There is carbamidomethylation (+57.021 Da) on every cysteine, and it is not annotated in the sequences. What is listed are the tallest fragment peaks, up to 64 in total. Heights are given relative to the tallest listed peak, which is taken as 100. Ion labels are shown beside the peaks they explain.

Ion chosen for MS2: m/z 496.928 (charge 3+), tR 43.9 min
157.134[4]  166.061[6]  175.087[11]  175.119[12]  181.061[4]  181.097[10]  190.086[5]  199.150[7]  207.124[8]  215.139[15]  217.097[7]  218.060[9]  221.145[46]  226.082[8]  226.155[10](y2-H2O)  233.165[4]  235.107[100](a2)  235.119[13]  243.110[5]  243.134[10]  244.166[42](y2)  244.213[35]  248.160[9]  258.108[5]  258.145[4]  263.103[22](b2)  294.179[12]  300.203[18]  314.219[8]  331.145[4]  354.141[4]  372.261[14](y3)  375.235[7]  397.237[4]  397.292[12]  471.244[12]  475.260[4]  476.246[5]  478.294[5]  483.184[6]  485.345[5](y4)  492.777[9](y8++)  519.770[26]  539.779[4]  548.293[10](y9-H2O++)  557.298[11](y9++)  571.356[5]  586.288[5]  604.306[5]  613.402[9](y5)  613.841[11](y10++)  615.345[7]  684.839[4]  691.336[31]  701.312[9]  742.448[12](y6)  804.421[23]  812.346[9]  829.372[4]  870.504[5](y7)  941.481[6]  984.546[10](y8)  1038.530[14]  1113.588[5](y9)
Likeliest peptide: DFIENQEQIKPK (near certain, 99%)
Modified residues: none; Calculated monoisotopic mass: 1487.7620 Da; Share of listed intensity explained: 36%; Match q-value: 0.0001; Observed mass: 1487.762 Da

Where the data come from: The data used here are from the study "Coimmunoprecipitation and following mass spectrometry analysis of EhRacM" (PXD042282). Derived from Entamoeba histolytica HM-1:IMSS. DSP crosslinking, anti-HA agarose immunoprecipitation, HA-peptide elution; SP3 cleanup, reduction/alkylation, on-bead trypsin digestion; nanoLC C18 reverse-phase, Orbitrap Fusion Lumos DDA with HCD; Mascot/Scaffold search. Recorded for this sample: strain: HM-1:IMSS; material: trophozoites; genotype: empty vector (pEhEx-HA mock); treatment: DSP crosslinking; medium: BIS medium; extract: anti-HA co-immunoprecipitation eluate. Digest: trypsin. Spectra from Orbitrap Fusion Lumos.